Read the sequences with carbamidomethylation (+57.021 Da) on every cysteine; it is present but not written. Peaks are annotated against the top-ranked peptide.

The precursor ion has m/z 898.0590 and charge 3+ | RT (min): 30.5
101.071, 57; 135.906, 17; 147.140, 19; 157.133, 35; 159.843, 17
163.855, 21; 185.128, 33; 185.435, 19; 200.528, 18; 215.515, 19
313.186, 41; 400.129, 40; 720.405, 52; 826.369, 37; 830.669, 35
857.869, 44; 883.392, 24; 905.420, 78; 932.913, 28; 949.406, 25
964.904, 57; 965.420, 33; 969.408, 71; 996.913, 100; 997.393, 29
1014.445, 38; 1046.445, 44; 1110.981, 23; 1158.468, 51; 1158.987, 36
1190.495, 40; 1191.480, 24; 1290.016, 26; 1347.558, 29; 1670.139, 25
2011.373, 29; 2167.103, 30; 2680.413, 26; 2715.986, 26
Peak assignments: y14²⁺ (857.869), y16²⁺ (996.913), y17²⁺ (1046.445), y19²⁺ (1190.495), b2 (185.128), b3 (313.186), y17-CH4SO²⁺ (1014.445), a2 (157.133), imm(Q) (101.071)
Call: LAQCQVYDMRPETDPQSM(+15.99)FGM(+15.99)R (very low); LAQCQVYDM(+15.99)RPETDPQSM(+15.99)FGMR (very low); LAQCQVYDM(+15.99)RPETDPQSMFGM(+15.99)R (very low)
Neutral mass: 2691.155 Da

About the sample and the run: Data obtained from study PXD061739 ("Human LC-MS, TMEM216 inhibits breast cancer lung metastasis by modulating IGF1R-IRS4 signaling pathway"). Sample from Homo sapiens. Proteolysis: trypsin. Acquisition: HCD on Q Exactive.